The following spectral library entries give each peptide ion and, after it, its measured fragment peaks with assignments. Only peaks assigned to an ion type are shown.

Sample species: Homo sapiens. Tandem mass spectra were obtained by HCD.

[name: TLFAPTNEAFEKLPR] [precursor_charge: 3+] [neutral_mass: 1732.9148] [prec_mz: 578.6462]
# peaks
102.06;0.07 E immonium
120.08;0.48 F immonium
141.10;0.10 internal AP-CO
169.10;0.09 internal AP
171.11;0.14 internal PT-CO
175.12;0.22 y1
181.10;0.06 internal PT-H2O
187.14;1.00 a2
191.12;0.12 internal FA-CO
197.13;0.05 b2-H2O
199.11;0.09 internal PT
215.14;0.28 b2
216.10;0.06 internal TN
219.11;0.06 internal FA
244.09;0.05 internal NE
255.15;0.05 y2-NH3
272.17;0.18 y2
313.15;0.05 internal PTN
362.21;0.06 b3
385.26;0.07 y3
442.19;0.05 internal PTNE
513.35;0.13 y4
552.30;0.05 y9²⁺
602.82;0.07 y10²⁺
642.40;0.10 y5
651.35;0.13 y11²⁺
789.46;0.18 y6
860.50;0.21 y7
989.54;0.09 y8
1103.58;0.16 y9
1204.63;0.11 y10
1301.69;0.07 y11
How sure: near certain, 99%

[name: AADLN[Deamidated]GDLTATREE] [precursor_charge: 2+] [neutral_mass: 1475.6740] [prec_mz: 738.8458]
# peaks
102.06;0.02 E immonium
115.09;0.13 a2
143.08;0.24 b2
187.07;0.01 internal AD
201.12;0.23 internal DL-CO
229.12;0.07 internal DL
258.11;1.00 b3
288.08;0.07 internal N[Deamidated]GD
300.16;0.03 internal ADL
343.20;0.17 a4
371.19;0.07 b4
401.17;0.06 internal DLN[Deamidated]G
433.20;0.07 y3
534.25;0.12 y4
544.75;0.01 y10-H2O²⁺
545.25;0.01 y10-H2O²⁺ M+1
553.75;0.03 y10²⁺
601.29;0.03 y11-H2O²⁺
605.29;0.21 y5
610.29;0.09 y11²⁺
640.26;0.03 b7-H2O
658.27;0.03 b7
658.80;0.01 y12-H2O²⁺
706.34;0.40 y6
819.42;0.22 y7
872.40;0.01 b9
934.45;0.14 y8
991.47;0.18 y9
1088.48;0.06 y10-H2O
1089.48;0.07 y10-H2O M+1
1106.50;0.98 y10
1219.58;0.08 y11
1316.59;0.01 y12-H2O
1334.60;0.07 y12
How sure: near certain, 99%

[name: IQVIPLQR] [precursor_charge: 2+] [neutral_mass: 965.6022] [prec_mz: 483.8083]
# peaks
158.09;0.02 y1-NH3
175.12;0.15 y1
183.15;0.04 internal IP-CO
185.16;0.03 internal VI-CO
200.14;0.03 internal QV-CO
211.14;0.04 internal IP
213.16;0.02 internal VI
214.15;0.02 a2
225.12;0.25 b2-NH3
228.13;0.03 internal QV
242.15;0.74 b2
257.16;0.10 y4²⁺
286.15;0.04 y2-NH3
303.18;0.04 y2
323.21;0.03 b3-H2O
324.19;0.02 b3-NH3
339.20;0.07 internal PLQ
341.22;0.28 b3
416.26;0.03 y3
495.30;0.02 y4-H2O
496.29;0.16 y4-NH3
513.31;0.91 y4
609.38;0.02 y5-NH3
626.40;0.39 y5
725.47;1.00 y6
836.50;0.09 y7-NH3
853.53;0.05 y7
How sure: near certain, 99%